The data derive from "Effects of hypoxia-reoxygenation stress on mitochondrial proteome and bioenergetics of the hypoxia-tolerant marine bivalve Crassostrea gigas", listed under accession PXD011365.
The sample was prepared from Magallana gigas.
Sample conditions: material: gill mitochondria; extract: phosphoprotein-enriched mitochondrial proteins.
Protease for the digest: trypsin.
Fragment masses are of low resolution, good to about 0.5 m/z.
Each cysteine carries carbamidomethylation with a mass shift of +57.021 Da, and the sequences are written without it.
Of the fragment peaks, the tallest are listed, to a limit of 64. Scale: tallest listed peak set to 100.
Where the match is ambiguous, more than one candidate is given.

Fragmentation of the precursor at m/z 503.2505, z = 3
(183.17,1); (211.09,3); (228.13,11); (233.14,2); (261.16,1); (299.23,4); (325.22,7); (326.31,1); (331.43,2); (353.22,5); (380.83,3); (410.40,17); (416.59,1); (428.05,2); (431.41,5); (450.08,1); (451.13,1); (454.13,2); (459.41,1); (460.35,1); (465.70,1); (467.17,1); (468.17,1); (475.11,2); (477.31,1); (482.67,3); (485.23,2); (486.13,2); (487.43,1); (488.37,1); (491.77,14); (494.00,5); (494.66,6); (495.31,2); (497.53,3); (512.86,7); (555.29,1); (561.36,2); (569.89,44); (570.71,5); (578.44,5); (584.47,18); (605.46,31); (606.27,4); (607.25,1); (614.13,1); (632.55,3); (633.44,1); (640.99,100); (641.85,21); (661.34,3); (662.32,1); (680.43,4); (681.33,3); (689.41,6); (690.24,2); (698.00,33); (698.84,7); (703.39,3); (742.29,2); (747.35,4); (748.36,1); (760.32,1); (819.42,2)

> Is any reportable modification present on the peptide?
Negative.

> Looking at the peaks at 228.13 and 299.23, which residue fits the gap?
The two peaks differ by 71.10; this matches alanine (A), residue mass 71.04.

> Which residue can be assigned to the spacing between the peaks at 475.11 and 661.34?
Observed 186.23, residue mass 186.08, matched to tryptophan (W).

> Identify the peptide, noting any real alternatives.
LNAANYTVWHYR (99%)

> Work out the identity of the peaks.
475.11 = y3+, 661.34 = y4+, 431.41 = y6++, 512.86 = y7++, 569.89 = y8++, 605.46 = y9++, 640.99 = y10++, 698.00 = y11++, 228.13 = b2+, 299.23 = b3+, 211.09 = b2-NH3+, 353.22 = b4-NH3+, 662.32 = y4+ isotope

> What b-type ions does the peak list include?
b2 and b3.

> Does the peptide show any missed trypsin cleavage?
Zero missed sites.

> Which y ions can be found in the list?
y3, y4, y6, y7, y8, y9, y10 and y11.

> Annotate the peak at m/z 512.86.
m/z 512.86 is assigned as y7++, that is, the last 7 residues (YTVWHYR), charge 2+.